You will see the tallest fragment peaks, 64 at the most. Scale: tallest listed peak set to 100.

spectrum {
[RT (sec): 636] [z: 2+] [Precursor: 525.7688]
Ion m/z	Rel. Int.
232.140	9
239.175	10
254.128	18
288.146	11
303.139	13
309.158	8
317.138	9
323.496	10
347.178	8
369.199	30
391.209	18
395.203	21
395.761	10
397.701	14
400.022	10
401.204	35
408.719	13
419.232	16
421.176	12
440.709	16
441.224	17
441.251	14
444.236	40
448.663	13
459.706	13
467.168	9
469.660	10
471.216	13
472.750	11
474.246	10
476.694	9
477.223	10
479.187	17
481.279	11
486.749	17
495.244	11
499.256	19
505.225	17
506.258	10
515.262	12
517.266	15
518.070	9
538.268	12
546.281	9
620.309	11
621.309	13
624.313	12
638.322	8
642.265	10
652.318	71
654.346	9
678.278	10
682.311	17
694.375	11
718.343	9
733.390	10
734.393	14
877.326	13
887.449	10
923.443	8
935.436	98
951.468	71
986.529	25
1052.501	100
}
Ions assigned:
232.140,y2 +GR
369.199,y3 +H
506.258,y4 +H
620.309,y5 +N
733.390,y6 +L
440.709,y7^2 +M[Oxidation]
951.468,y8 +A
481.279,b5-64
Rank 1: VAM[Oxidation]LNHHGR
Certainty: probable, 90%
Competing matches: nothing close
Modifications: oxidation on M3
Theoretical neutral mass: 1049.5189 Da
Backbone bonds with an ion: 7 of 8
Protein: Anthranilate synthase component 1 (trpE, A0A0H3C9J6)
Residues: 355-363
Species: Caulobacter vibrioides
Observed mass: 1049.523 Da

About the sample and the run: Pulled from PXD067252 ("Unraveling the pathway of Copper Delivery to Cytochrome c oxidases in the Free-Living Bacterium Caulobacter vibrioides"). Sample: Caulobacter vibrioides NA1000. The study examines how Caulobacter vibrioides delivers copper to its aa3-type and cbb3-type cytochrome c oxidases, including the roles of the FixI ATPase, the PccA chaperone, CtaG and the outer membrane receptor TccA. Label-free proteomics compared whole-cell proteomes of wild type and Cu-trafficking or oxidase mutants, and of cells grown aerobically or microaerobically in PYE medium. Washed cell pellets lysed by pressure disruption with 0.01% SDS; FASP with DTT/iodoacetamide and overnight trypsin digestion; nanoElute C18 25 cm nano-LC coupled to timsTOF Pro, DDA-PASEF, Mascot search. Sample conditions: strain: NA1000; material: whole cells. The proteins had been digested by trypsin. Data were collected on timsTOF Pro.